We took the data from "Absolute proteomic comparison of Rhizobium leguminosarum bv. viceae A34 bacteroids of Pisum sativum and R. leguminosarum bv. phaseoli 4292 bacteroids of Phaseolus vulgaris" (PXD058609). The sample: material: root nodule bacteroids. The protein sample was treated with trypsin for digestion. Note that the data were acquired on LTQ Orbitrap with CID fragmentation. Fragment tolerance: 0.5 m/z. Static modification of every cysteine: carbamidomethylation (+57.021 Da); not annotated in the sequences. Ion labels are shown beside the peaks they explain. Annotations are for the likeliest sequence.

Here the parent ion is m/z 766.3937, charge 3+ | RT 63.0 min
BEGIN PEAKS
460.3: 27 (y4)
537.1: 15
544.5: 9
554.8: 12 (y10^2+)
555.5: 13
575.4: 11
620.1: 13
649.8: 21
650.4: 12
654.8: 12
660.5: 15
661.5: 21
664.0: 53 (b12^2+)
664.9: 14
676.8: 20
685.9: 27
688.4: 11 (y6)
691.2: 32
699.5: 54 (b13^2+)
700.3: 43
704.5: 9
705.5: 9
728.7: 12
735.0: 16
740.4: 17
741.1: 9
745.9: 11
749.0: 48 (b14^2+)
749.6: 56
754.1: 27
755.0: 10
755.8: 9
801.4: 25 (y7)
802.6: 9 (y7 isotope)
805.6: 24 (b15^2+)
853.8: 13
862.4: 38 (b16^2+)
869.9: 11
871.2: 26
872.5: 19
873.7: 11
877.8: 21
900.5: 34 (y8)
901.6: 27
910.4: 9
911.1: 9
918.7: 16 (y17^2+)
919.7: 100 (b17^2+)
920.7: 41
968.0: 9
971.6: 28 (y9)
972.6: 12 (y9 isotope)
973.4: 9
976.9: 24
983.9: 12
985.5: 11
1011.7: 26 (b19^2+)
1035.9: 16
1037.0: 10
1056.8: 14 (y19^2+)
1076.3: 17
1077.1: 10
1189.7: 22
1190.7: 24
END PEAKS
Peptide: ANFEEGRNVGDHAVLLDIAEK
Probability: 99%
Mods: none
Monoisotopic mass: 2296.1448 Da
Precursor error: +6.3 ppm
Share of listed intensity explained: 39%
Backbone bonds with an ion: 10 of 20
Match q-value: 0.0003
Organism: Rhizobium leguminosarum
Neutral mass: 2296.159 Da
Residues the ladder does not order: A1-N2, F3-E4, E5-D11, I18-A19, E20-K21